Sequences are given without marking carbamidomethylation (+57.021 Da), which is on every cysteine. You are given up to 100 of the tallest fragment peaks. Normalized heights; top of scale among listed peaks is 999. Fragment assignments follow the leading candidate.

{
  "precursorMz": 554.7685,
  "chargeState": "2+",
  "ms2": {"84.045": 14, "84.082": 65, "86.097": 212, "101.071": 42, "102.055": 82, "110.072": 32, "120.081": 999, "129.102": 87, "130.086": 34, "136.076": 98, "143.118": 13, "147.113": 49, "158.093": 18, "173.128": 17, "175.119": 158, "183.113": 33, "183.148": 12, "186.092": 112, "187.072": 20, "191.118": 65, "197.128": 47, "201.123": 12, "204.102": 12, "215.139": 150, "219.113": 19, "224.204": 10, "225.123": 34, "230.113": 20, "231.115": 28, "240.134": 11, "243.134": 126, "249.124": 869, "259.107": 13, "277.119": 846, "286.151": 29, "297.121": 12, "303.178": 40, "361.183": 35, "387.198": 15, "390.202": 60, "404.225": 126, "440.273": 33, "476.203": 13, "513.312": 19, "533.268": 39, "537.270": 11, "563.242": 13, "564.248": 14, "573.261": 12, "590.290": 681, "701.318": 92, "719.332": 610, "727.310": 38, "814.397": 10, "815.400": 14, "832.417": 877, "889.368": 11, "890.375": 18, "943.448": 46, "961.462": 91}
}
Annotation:
* 84.045 = imm(E-H2O)
* 86.097 = imm(L/I)
* 101.071 = imm(Q)
* 102.055 = imm(E)
* 120.081 = imm(F)
* 158.093 = y1-NH3
* 175.119 = y1
* 187.072 = int(EG)
* 215.139 = int(EL-CO)
* 225.123 = int(EL-H2O)
* 230.113 = int(TQ)
* 243.134 = int(EL)
* 249.124 = a2
* 259.107 = b2-H2O
* 277.119 = b2
* 286.151 = y2-NH3
* 303.178 = y2
* 387.198 = y3-NH3
* 390.202 = b3
* 404.225 = y3
* 533.268 = y4
* 573.261 = y5-NH3
* 590.290 = y5
* 701.318 = y6-H2O
* 719.332 = y6
* 832.417 = y7
* 943.448 = y8-H2O
* 961.462 = y8
Assignment: FELEGETQR (prob. 99%)
Molecular formula: C47H73N13O18 | Theoretical neutral mass: 1107.5197 Da | Share of listed intensity explained: 86% | Cleavages seen: 8 of 8 | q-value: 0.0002 | From protein: Protein transport protein SEC13 (BJF96_g3042, A0A2J8EPU7) | Protein's organism: Verticillium dahliae | Measured neutral mass: 1107.522 Da | Specificity: one end was not made by the enzyme

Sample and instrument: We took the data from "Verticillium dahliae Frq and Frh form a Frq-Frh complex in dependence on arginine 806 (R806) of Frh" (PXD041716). organism=Verticillium dahliae JR2. Sample conditions: strain: JR2; material: mycelium; medium: simulated xylem medium; time: 2 days; extract: GFP pull-down eluate. enzyme=trypsin. MS/MS acquired on Q Exactive HF. The software merged each recognised isotope cluster into one peak at charge 1.